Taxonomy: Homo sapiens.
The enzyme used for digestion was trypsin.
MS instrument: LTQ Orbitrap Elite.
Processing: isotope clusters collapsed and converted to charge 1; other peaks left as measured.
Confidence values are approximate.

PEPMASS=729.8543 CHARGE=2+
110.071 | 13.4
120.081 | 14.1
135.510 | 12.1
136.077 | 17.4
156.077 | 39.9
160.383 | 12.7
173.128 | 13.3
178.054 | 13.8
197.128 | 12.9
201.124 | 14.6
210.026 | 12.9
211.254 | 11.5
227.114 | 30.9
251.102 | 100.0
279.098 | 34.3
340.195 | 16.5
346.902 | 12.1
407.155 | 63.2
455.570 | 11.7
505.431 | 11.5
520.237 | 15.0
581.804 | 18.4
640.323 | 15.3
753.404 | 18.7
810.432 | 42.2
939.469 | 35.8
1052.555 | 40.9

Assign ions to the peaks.
156.077: y1 +H
227.114: y2 +A
340.195: y3 +L
640.323: y5 +NW
753.404: y6 +L
810.432: y7 +G
939.469: y8 +E
1052.555: y9 +L
279.098: b2 +DY
407.155: b3 +Q
520.237: b4 +L
581.804: y10-H2O^2
251.102: a2
110.071: immonium H
136.077: immonium Y

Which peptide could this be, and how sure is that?
DYQLEGLNWLAH (confident, 99%)

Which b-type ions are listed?
b2, b3 and b4.

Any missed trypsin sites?
Count: 0.

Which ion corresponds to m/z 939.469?
Identity of m/z 939.469: y8 - the last 8 residues (EGLNWLAH), charge 1+.